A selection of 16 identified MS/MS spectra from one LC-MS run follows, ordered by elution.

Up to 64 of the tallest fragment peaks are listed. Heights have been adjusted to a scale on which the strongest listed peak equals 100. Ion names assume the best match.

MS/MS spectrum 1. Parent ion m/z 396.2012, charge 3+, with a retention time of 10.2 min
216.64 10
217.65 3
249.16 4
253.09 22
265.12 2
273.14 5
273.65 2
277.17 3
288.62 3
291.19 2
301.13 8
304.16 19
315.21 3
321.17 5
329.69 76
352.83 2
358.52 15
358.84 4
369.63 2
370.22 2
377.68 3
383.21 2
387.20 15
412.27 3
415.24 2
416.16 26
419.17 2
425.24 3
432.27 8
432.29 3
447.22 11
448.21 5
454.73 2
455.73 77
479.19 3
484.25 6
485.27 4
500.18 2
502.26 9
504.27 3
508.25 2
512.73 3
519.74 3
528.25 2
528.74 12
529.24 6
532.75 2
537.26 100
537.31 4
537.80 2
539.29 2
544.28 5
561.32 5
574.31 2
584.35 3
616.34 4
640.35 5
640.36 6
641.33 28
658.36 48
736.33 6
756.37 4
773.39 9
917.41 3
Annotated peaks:
| m/z | ion |
|---|---|
| 432.27 | y3 +TRR |
| 216.64 | y3²⁺ |
| 561.32 | y4 +E |
| 658.36 | y5 +P |
| 329.69 | y5²⁺ |
| 773.39 | y6 +D |
| 387.20 | y6²⁺ |
| 455.73 | y7²⁺ +H |
| 304.16 | y7³⁺ |
| 537.26 | y8²⁺ +Y |
| 529.24 | b4 |
| 265.12 | b4²⁺ |
| 415.24 | y3-NH3 |
| 544.28 | y4-NH3 |
| 640.36 | y5-H2O |
| 641.33 | y5-NH3 |
| 321.17 | y5-NH3²⁺ |
| 756.37 | y6-NH3 |
| 447.22 | y7-NH3²⁺ |
| 528.25 | y8-H2O²⁺ |
| 528.74 | y8-NH3²⁺ |
| 249.16 | a2 |
| 253.09 | internal HD |
| 273.14 | internal YH-CO |
| 301.13 | internal YH |
| 416.16 | internal YHD |
| 479.19 | internal HDPE |
| 484.25 | internal PETR |
Call: IYHDPETRR, very high
Observed mass: 1185.582 Da

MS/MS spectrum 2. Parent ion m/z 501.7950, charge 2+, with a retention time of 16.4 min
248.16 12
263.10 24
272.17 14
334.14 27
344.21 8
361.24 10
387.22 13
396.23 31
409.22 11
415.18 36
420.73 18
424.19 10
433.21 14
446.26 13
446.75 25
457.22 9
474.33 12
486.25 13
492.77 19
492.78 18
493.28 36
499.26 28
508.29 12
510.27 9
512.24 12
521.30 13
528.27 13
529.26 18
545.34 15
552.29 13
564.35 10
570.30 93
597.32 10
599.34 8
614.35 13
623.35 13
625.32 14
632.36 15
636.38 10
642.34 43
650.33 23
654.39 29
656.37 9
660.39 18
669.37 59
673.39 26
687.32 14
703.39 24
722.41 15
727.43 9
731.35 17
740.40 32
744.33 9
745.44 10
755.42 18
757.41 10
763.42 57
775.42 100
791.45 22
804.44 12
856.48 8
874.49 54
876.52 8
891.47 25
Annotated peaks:
| m/z | ion |
|---|---|
| 248.16 | y2 +TK |
| 361.24 | y3 +I |
| 474.33 | y4 +L |
| 660.39 | y6 +AD |
| 775.42 | y7 +D |
| 874.49 | y8 +V |
| 529.26 | b5 |
| 642.34 | b6 +L |
| 755.42 | b7 +I |
| 856.48 | b8 +T |
| 757.41 | y7-H2O |
| 396.23 | b4-H2O |
| 625.32 | b6-NH3 |
| 614.35 | a6 |
| 727.43 | a7 |
| 492.78 | p-H2O²⁺ |
| 493.28 | p-NH3²⁺ |
| 415.18 | internal DADL |
Call: KVDADLITK, very high
Observed mass: 1001.575 Da

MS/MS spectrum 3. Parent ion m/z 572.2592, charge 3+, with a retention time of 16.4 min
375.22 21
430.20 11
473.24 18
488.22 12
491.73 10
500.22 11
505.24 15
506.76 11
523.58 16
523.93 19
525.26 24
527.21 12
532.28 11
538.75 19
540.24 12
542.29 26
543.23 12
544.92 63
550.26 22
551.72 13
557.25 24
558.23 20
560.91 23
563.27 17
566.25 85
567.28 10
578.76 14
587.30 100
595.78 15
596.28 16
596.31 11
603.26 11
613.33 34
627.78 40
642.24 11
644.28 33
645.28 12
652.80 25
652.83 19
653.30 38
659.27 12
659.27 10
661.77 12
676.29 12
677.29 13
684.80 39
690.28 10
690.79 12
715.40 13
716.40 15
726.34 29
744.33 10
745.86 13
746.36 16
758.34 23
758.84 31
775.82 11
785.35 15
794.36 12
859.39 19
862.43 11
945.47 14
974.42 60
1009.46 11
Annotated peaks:
| m/z | ion |
|---|---|
| 375.22 | y3 +VEK |
| 587.30 | y5 +PD |
| 715.40 | y6 +K |
| 862.43 | y7 +M(ox) |
| 1009.46 | y8 +M(ox) |
| 505.24 | y8²⁺ |
| 627.78 | y10²⁺ +NM |
| 684.80 | y11²⁺ +N |
| 758.34 | y12²⁺ +F |
| 945.47 | y8-CH4SO |
| 473.24 | y8-CH4SO²⁺ |
| 595.78 | y10-CH4SO²⁺ |
| 652.80 | y11-CH4SO²⁺ |
| 676.29 | y11-NH3²⁺ |
| 726.34 | y12-CH4SO²⁺ |
| 785.35 | y13-NH3²⁺ |
| 557.25 | b5-H2O |
| 558.23 | b5-NH3 |
| 661.77 | b11-H2O²⁺ |
| 775.82 | b13-H2O²⁺ |
| 566.25 | p-H2O³⁺ |
| 596.28 | y10-CH4SO²⁺ isotope |
| 653.30 | y11-CH4SO²⁺ isotope |
| 758.84 | y12²⁺ isotope |
Call: QAFNNMM(ox)M(ox)KPDVEK, very high
Observed mass: 1713.756 Da

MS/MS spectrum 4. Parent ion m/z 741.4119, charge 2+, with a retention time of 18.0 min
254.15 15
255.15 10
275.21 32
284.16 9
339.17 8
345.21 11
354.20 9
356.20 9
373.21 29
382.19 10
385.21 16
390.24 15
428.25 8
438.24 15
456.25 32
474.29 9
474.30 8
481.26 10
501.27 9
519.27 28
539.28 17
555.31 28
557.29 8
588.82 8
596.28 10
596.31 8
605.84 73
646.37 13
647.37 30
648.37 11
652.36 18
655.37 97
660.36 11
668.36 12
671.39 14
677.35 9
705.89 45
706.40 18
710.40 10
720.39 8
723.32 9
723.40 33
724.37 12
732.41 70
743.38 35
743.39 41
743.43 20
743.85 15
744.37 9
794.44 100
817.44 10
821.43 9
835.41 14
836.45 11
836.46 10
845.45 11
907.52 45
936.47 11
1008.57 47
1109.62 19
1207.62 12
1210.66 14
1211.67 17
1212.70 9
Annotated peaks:
| m/z | ion |
|---|---|
| 275.21 | y2 +KK |
| 390.24 | y3 +D |
| 519.27 | y4 +E |
| 647.37 | y5 +K |
| 794.44 | y6 +F |
| 907.52 | y7 +I |
| 1008.57 | y8 +T |
| 1109.62 | y9 +T |
| 555.31 | y9²⁺ |
| 1210.66 | y10 +T |
| 605.84 | y10²⁺ |
| 655.37 | y11²⁺ +V |
| 705.89 | y12²⁺ +T |
| 373.21 | b4 |
| 1207.62 | b11 |
| 668.36 | b12²⁺ +K |
| 501.27 | y4-H2O |
| 646.37 | y11-H2O²⁺ |
| 254.15 | b3-H2O |
| 456.25 | b5-H2O |
| 557.29 | b6-H2O |
| 817.44 | b8-H2O |
| 345.21 | a4 |
| 732.41 | p-H2O²⁺ |
| 1211.67 | y10 isotope |
Call: ATVTTTIFKEDKK, very high
Observed mass: 1480.809 Da

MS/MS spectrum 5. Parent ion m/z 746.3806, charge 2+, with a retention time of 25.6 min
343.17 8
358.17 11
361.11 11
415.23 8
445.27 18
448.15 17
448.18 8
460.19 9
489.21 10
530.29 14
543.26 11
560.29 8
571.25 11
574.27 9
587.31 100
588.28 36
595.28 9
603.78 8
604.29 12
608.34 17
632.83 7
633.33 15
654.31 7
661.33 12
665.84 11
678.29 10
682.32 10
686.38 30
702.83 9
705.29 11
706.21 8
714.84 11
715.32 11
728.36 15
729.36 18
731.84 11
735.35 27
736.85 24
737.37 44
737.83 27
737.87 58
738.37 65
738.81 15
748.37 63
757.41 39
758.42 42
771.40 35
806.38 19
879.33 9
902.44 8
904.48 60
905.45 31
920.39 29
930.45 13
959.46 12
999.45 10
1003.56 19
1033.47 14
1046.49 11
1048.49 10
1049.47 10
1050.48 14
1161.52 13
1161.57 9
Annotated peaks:
| m/z | ion |
|---|---|
| 530.29 | y6 |
| 587.31 | y7 +G |
| 686.38 | y8 +V |
| 757.41 | y9 +A |
| 904.48 | y10 +F |
| 1003.56 | y11 +V |
| 358.17 | b3 +KND |
| 489.21 | b4 +M |
| 588.28 | b5 +V |
| 735.35 | b6 +F |
| 806.38 | b7 +A |
| 905.45 | b8 +V |
| 415.23 | y5-H2O |
| 571.25 | b5-NH3 |
| 737.37 | p-H2O²⁺ |
| 737.87 | p-NH3²⁺ |
| 361.11 | internal NDM |
| 460.19 | internal NDMV |
| 738.37 | p-NH3²⁺ isotope |
Call: KNDMVFAVGPAGTGK, very high
Observed mass: 1490.747 Da

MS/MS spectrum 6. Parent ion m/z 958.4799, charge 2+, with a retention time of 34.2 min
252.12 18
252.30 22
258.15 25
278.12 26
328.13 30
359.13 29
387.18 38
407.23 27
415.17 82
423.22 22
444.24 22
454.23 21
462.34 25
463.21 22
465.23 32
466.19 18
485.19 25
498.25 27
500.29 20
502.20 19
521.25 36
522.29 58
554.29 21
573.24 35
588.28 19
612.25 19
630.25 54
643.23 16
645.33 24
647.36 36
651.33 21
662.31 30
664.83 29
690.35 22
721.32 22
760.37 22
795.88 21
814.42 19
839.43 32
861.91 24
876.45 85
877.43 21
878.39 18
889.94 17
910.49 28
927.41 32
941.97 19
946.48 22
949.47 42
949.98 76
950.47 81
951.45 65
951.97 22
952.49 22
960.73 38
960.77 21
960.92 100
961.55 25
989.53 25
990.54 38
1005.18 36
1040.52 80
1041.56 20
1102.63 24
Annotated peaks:
| m/z | ion |
|---|---|
| 423.22 | y3 +FEK |
| 522.29 | y4 +V |
| 651.33 | y5 +E |
| 876.45 | y7 +PQ |
| 989.53 | y8 +L |
| 1102.63 | y9 +I |
| 889.94 | y16²⁺ |
| 415.17 | b3 +HNY |
| 502.20 | b4 +S |
| 573.24 | b5 +A |
| 630.25 | b6 +G |
| 927.41 | b9 +PSI |
| 1040.52 | b10 +L |
| 258.15 | y2-H2O |
| 485.19 | b4-NH3 |
| 612.25 | b6-H2O |
| 387.18 | a3 |
| 949.47 | p-H2O²⁺ |
| 949.98 | p-NH3²⁺ |
| 454.23 | internal PQEV |
Call: HNYSAGPSILPQEVFEK, very high
Observed mass: 1914.945 Da

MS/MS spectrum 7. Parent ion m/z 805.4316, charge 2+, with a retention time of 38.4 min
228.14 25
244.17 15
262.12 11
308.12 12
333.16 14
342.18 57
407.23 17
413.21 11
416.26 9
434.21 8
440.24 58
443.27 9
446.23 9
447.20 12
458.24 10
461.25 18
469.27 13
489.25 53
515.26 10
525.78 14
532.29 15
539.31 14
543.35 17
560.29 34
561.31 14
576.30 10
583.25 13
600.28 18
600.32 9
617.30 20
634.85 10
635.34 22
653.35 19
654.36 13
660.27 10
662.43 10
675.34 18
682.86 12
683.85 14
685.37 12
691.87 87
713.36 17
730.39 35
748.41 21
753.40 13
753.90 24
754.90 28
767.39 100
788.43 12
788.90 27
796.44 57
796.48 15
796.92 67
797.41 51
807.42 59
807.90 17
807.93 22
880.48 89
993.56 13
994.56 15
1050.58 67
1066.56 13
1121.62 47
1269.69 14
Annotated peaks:
| m/z | ion |
|---|---|
| 440.24 | y3 +QHR |
| 539.31 | y4 +V |
| 653.35 | y5 +N |
| 767.39 | y6 +N |
| 880.48 | y7 +I |
| 993.56 | y8 +I |
| 1050.58 | y9 +G |
| 525.78 | y9²⁺ |
| 1121.62 | y10 +A |
| 561.31 | y10²⁺ |
| 634.85 | y11²⁺ +F |
| 691.87 | y12²⁺ +N |
| 748.41 | y13²⁺ +L |
| 228.14 | b2 +NL |
| 342.18 | b3 +N |
| 489.25 | b4 +F |
| 560.29 | b5 +A |
| 617.30 | b6 +G |
| 730.39 | b7 +I |
| 600.28 | b6-NH3 |
| 713.36 | b7-NH3 |
| 532.29 | a5 |
| 796.44 | p-H2O²⁺ |
| 796.92 | p-NH3²⁺ |
| 333.16 | internal NFA |
| 994.56 | y8 isotope |
Call: NLNFAGIINNVQHR, very high
Observed mass: 1608.849 Da

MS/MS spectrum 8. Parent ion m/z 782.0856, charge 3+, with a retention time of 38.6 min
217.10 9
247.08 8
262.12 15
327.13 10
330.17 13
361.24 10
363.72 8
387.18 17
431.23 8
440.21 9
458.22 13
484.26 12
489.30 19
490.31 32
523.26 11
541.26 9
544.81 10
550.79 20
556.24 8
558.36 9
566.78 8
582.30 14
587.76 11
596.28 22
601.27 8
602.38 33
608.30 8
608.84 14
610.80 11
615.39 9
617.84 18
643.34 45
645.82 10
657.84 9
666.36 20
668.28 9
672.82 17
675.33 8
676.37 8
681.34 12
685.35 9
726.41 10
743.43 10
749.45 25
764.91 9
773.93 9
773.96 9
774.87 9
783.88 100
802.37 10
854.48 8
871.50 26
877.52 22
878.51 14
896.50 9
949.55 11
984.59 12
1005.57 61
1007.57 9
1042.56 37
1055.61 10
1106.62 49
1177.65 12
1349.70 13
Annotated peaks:
| m/z | ion |
|---|---|
| 558.36 | y5 |
| 615.39 | y6 +G |
| 743.43 | y7 +Q |
| 871.50 | y8 +Q |
| 984.59 | y9 +I |
| 1055.61 | y10 +A |
| 262.12 | b2 +NF |
| 726.41 | y7-NH3 |
| 854.48 | y8-NH3 |
Call: NFPNGHPQVAQVAIQQGLNLAK, high
Observed mass: 2343.235 Da
Looks chimeric with: TIDGATGAQFLQTLK/2 at m/z 782.42, with b3 330.17, b4 387.18, b5 458.22, y4 489.30, y5 602.38, y6 749.45, y9 1005.57, y10 1106.62, y11 1177.65, y13 1349.70

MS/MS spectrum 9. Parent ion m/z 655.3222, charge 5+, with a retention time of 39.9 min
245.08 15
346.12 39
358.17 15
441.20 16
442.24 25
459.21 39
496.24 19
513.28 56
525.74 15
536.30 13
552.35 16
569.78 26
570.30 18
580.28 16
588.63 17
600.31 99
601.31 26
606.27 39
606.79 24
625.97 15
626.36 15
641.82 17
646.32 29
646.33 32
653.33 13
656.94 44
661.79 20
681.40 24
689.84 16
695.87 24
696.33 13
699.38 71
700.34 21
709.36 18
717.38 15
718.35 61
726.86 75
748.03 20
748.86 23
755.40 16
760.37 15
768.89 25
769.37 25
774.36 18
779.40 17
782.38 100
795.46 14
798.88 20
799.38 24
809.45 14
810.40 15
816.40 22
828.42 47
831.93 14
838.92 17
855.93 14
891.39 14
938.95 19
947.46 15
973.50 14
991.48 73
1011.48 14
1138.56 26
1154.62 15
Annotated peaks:
| m/z | ion |
|---|---|
| 442.24 | y4 |
| 513.28 | y5 +A |
| 600.31 | y6 +S |
| 699.38 | y7 +V |
| 828.42 | y8 +E |
| 991.48 | y9 +Y |
| 496.24 | y9²⁺ |
| 1138.56 | y10 +F |
| 569.78 | y10²⁺ |
| 798.88 | y14²⁺ |
| 552.35 | b5 |
| 681.40 | b6 +E |
| 646.32 | b11²⁺ |
| 689.84 | b12²⁺ +S |
| 718.35 | b13²⁺ +G |
| 782.38 | b14²⁺ +Q |
| 838.92 | b15²⁺ +I |
| 1011.48 | b18²⁺ +TDE |
| 810.40 | y8-H2O |
| 938.95 | y17-H2O²⁺ |
| 709.36 | b13-H2O²⁺ |
| 245.08 | internal DE |
| 346.12 | internal TDE |
| 459.21 | internal ITDE |
| 799.38 | y14²⁺ isotope |
Call: KLPNVELMHNDSGQITDEIFYEVSAGHTK, very high
Observed mass: 3271.575 Da

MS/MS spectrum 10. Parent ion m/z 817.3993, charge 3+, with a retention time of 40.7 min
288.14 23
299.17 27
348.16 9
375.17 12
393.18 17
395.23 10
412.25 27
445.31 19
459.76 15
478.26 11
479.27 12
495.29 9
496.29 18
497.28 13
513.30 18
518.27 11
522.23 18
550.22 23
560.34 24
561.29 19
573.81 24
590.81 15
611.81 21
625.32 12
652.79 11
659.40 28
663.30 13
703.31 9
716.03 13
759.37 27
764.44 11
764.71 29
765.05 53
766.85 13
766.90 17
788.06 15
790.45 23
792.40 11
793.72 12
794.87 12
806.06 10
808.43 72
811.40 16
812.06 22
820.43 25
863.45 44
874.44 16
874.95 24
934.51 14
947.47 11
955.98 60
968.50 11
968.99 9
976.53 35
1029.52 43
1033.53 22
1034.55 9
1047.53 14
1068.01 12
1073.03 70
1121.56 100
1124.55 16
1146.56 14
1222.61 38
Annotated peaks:
| m/z | ion |
|---|---|
| 445.31 | y4 |
| 560.34 | y5 +D |
| 659.40 | y6 +V |
| 790.45 | y7 +M |
| 459.76 | y8²⁺ +Q |
| 1033.53 | y9 +D |
| 573.81 | y10²⁺ +I |
| 766.90 | y13²⁺ +KEE |
| 874.44 | y15²⁺ +NT |
| 955.98 | y16²⁺ +Y |
| 1029.52 | y17²⁺ +F |
| 1073.03 | y18²⁺ +S |
| 1146.56 | y19²⁺ +F |
| 764.71 | y19³⁺ |
| 793.72 | y20³⁺ +S |
| 393.18 | b4 |
| 703.31 | b6 +FY |
| 652.79 | b11²⁺ |
| 766.85 | b13²⁺ +ID |
| 808.43 | y14-H2O²⁺ |
| 947.47 | y16-NH3²⁺ |
| 288.14 | b3-H2O |
| 375.17 | b4-H2O |
| 522.23 | b5-H2O |
| 811.40 | p-H2O³⁺ |
| 765.05 | y19³⁺ isotope |
| 874.95 | y15²⁺ isotope |
Call: ASFSFYNTKEEIDQMVDAVKK, very high
Observed mass: 2449.176 Da
Looks chimeric with: QGIITPEMEYIAIR/2 at m/z 817.43, with b3 299.17, b4 412.25, b5 513.30, y9 1121.56, y10 1222.61

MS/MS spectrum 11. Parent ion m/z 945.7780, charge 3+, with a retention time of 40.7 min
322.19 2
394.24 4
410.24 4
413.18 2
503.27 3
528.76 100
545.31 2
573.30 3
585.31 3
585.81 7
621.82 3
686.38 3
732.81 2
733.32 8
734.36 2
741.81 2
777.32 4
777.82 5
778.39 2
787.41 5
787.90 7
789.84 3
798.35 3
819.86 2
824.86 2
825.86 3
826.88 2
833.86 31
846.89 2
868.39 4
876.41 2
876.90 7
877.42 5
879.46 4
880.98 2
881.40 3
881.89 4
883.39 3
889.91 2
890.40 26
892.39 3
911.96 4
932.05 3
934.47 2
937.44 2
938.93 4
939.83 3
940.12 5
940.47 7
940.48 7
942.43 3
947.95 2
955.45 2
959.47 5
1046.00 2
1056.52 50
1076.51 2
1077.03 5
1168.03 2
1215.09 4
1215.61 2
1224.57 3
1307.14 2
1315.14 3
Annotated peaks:
| m/z | ion |
|---|---|
| 322.19 | y2 +FR |
| 734.36 | y5 +PWE |
| 959.47 | y7 +PQ |
| 1056.52 | y8 +P |
| 528.76 | y8²⁺ |
| 585.31 | y9²⁺ +L |
| 798.35 | b14²⁺ |
| 833.86 | b15²⁺ +A |
| 890.40 | b16²⁺ +L |
| 938.93 | b17²⁺ +P |
| 789.84 | b14-NH3²⁺ |
| 824.86 | b15-H2O²⁺ |
| 881.40 | b16-H2O²⁺ |
| 881.89 | b16-NH3²⁺ |
| 413.18 | internal PWE |
Call: ISGMIDESMDKEQMALPPQPWEFR, high
Observed mass: 2834.312 Da

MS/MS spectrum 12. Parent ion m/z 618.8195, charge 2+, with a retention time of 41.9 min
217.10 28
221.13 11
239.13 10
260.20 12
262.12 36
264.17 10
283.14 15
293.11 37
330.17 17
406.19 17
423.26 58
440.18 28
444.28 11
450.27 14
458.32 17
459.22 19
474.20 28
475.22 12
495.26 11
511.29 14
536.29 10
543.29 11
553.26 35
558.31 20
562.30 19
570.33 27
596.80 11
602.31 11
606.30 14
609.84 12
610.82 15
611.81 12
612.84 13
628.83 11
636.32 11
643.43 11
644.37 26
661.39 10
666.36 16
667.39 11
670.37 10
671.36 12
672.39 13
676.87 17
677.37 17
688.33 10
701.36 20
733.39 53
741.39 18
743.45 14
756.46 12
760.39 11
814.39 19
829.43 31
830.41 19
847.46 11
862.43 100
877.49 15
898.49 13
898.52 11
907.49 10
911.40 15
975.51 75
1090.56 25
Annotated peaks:
| m/z | ion |
|---|---|
| 260.20 | y2 +LK |
| 423.26 | y3 +Y |
| 570.33 | y4 +F |
| 733.39 | y5 +Y |
| 862.43 | y6 +E |
| 975.51 | y7 +L |
| 262.12 | b2 +FN |
| 406.19 | internal LEY |
| 440.18 | internal EYF |
| 474.20 | internal YFY |
| 553.26 | internal LEYF |
Call: FNLEYFYLK, very high
Observed mass: 1235.624 Da

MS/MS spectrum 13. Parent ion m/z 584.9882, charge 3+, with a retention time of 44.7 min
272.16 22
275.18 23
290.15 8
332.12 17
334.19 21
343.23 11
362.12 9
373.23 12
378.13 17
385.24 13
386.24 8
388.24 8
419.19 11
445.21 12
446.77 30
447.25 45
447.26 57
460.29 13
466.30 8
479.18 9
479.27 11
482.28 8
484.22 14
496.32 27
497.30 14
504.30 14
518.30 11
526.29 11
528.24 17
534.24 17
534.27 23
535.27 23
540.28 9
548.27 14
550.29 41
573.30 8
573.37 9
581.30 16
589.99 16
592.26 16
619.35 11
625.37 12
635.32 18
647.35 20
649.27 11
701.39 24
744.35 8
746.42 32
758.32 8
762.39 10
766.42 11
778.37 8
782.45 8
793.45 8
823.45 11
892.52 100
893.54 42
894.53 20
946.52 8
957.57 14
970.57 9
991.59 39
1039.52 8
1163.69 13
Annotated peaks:
| m/z | ion |
|---|---|
| 496.32 | y4 |
| 625.37 | y5 +E |
| 892.52 | y8 +PAV |
| 446.77 | y8²⁺ |
| 991.59 | y9 +V |
| 378.13 | b3 +DDF |
| 592.26 | b5 +LT |
| 744.35 | b7-H2O |
| 272.16 | internal TAV |
| 385.24 | internal LTAV |
| 647.35 | internal PAVEHL |
Call: DDFLTAVVPAVEHLVK, high
Observed mass: 1751.943 Da

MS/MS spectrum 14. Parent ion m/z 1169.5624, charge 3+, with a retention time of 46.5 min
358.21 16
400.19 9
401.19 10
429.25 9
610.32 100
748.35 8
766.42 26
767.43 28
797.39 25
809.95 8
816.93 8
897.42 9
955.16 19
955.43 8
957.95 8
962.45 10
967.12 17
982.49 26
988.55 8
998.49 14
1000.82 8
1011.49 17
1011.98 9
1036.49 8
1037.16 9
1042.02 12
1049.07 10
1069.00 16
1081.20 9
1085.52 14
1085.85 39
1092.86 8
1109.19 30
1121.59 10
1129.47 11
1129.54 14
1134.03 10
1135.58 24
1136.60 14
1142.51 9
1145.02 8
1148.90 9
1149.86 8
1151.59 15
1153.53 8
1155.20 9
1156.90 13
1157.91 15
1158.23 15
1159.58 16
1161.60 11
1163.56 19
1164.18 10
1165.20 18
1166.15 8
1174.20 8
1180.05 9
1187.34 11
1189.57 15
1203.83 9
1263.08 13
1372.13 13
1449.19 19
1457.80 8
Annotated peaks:
| m/z | ion |
|---|---|
| 400.19 | y3 +FAY |
| 610.32 | y5 +PI |
| 766.42 | y6 +R |
| 982.49 | y8 +SE |
| 1129.54 | y9 +M(ox) |
| 797.39 | b14²⁺ |
| 897.42 | b16²⁺ +AE |
| 1011.49 | b18²⁺ +EV |
| 1189.57 | b21²⁺ +NEL |
| 1263.08 | b22²⁺ +M(ox) |
| 1449.19 | b25²⁺ +SER |
| 998.49 | y17-NH3²⁺ |
| 1163.56 | p-H2O³⁺ |
| 358.21 | internal PIF |
| 429.25 | internal PIFA |
Call: VLTNHTNEDVIEEVAEEVNELM(ox)SERPIFAY, high
Observed mass: 3505.665 Da

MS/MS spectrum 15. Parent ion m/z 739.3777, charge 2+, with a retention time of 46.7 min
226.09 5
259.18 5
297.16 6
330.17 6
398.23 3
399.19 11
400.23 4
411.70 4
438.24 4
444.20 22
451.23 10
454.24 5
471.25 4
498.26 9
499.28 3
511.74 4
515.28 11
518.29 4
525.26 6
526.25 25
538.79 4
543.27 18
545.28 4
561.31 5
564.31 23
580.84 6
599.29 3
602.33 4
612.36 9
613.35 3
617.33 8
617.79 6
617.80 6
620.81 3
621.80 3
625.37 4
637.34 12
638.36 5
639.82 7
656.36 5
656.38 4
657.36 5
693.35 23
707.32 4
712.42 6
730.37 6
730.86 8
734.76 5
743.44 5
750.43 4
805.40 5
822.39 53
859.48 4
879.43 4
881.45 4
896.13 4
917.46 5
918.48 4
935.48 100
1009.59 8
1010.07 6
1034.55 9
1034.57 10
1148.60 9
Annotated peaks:
| m/z | ion |
|---|---|
| 451.23 | y3 +FER |
| 564.31 | y4 +L |
| 693.35 | y5 +E |
| 822.39 | y6 +E |
| 411.70 | y6²⁺ |
| 935.48 | y7 +L |
| 1034.55 | y8 +V |
| 1148.60 | y9 +N |
| 330.17 | b3 +SLE |
| 444.20 | b4 +N |
| 543.27 | b5 +V |
| 656.36 | b6 +L |
| 917.46 | y7-H2O |
| 525.26 | b5-H2O |
| 526.25 | b5-NH3 |
| 638.36 | b6-H2O |
| 515.28 | a5 |
| 730.37 | p-H2O²⁺ |
| 730.86 | p-NH3²⁺ |
Call: SLENVLEELFER, very high
Observed mass: 1476.741 Da

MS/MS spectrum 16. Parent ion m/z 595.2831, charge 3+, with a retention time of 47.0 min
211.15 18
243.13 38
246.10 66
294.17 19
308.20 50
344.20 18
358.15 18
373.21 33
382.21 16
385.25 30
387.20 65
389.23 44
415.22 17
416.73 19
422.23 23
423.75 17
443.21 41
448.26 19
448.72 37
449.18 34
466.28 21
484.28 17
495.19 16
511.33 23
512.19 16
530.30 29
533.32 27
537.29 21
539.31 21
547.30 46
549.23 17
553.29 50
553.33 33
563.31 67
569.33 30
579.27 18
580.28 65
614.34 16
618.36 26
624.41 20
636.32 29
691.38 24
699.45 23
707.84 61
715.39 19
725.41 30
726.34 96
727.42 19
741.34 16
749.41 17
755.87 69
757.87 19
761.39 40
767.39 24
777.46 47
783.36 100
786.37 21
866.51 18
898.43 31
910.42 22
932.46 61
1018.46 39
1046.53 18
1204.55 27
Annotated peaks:
| m/z | ion |
|---|---|
| 579.27 | y4 |
| 726.34 | y5 +F |
| 783.36 | y6 +G |
| 755.87 | y12²⁺ |
| 767.39 | b7 |
Call: AAMPPLWSFGFWMSR, high
Observed mass: 1782.827 Da

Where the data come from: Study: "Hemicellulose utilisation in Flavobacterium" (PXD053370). Biological source: Flavobacterium sp. F52. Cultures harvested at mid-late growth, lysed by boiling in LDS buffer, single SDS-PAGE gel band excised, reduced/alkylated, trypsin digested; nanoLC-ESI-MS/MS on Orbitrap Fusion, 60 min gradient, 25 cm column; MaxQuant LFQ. Conditions of this sample: strain: DSM2064 (UW101); material: whole cells; medium: minimal A medium with xyloglucan. Digestion was done with trypsin. Acquisition instrument: Orbitrap Fusion.